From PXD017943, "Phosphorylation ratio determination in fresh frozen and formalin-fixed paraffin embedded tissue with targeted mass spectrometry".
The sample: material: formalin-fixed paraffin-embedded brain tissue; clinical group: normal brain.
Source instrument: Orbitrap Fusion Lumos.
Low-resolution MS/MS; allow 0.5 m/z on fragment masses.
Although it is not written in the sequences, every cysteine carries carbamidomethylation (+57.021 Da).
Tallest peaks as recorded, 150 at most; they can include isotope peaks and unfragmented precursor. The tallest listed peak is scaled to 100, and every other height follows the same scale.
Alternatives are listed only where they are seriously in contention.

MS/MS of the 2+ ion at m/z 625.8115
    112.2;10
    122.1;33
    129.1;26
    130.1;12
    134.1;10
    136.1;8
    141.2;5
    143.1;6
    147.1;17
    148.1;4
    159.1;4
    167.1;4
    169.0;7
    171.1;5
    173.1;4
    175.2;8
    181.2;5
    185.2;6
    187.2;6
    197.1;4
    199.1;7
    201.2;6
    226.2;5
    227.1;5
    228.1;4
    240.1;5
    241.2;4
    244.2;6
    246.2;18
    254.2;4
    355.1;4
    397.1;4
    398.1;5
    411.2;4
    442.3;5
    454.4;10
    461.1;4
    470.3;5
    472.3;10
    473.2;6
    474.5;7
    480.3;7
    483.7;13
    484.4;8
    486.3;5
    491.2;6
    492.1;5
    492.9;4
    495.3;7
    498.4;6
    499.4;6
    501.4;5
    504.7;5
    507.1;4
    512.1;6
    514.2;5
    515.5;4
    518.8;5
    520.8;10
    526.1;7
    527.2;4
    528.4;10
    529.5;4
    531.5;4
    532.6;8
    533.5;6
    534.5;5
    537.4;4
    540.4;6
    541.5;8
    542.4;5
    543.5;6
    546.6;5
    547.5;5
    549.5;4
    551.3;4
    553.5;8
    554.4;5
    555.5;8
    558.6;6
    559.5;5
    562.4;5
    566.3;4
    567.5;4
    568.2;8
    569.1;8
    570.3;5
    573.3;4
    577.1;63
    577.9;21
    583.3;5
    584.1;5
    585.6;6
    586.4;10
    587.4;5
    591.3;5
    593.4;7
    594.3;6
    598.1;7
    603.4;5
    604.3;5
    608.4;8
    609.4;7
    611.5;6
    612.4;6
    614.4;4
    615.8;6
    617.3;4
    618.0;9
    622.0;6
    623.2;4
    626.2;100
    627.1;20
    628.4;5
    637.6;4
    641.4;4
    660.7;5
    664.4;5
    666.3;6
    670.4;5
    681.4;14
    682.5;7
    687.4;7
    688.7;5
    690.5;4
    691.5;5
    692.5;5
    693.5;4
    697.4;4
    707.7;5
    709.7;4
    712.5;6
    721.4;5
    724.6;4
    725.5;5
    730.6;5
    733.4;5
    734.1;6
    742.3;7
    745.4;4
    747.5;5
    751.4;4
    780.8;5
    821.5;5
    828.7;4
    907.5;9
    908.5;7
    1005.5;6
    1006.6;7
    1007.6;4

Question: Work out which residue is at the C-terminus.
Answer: Residue: arginine (R).

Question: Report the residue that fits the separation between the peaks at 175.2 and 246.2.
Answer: A difference of 71.0 is observed; it matches alanine (A), residue mass 71.0.

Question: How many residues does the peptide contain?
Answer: 11 residues in total.

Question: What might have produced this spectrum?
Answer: ELTPQVVS(+79.97)AAR, 0.90; else ADVGRLS(+79.97)PEVK, 0.05
Different peptides fit this precursor.

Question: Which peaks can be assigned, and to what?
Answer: 175.2 y1, 246.2 y2, 484.4 y4, 551.3 b5-H2O, 577.1 precursor-H3PO4++, 583.3 y5, 664.4 y6-H2O, 712.5 y7-H3PO4, 907.5 y8 or b9-H3PO4, 1005.5 b9

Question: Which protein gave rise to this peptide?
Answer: Vinculin (VCL, P18206), residues 670 to 680.